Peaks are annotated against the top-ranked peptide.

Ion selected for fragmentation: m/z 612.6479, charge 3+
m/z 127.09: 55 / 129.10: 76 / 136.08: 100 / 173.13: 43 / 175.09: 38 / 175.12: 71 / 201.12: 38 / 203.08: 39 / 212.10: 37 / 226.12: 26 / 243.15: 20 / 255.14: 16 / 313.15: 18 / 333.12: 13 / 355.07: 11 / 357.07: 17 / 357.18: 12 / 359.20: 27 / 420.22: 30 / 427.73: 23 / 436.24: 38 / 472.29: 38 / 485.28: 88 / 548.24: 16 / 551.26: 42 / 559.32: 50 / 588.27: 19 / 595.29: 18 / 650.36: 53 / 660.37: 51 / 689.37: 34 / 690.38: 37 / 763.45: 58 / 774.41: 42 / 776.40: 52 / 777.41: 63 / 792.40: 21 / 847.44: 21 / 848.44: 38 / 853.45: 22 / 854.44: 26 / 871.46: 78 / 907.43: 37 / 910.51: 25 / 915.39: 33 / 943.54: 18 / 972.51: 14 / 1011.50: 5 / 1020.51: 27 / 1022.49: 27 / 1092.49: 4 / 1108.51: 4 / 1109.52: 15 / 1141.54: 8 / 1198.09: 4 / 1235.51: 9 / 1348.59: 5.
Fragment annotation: y1 (175.12) | y3 (359.20) | y4 (472.29) | y5 (559.32) | y6 (660.37) | y7 (774.41) | y8 (871.46) | y8++ (436.24) | y9 (972.51) | b3 (226.12) | b4 (313.15) | b6 (588.27) | y2-NH3 (255.14) | y8-H2O (853.45) | y8-NH3 (854.44) | y8-NH3++ (427.73) | a2 (127.09) | internal SL-CO (173.13) | internal SL (201.12) | internal PN (212.10) | Imm-Y (136.08)
Proposed sequence: GPASQFYITPNTSLSPR (prob. 99%)
Bonds covered: 11 of 16 | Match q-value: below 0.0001 | Taxon: Mus musculus | Order not shown by the fragments: G1-A3, Q5-F6, Y7-I8, S15-P16

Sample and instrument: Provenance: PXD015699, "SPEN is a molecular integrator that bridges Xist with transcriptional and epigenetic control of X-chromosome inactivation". This sample is of Mus musculus origin. Peptides were generated by digestion with trypsin. MS2 spectra: HCD, acquired on Q Exactive HF-X.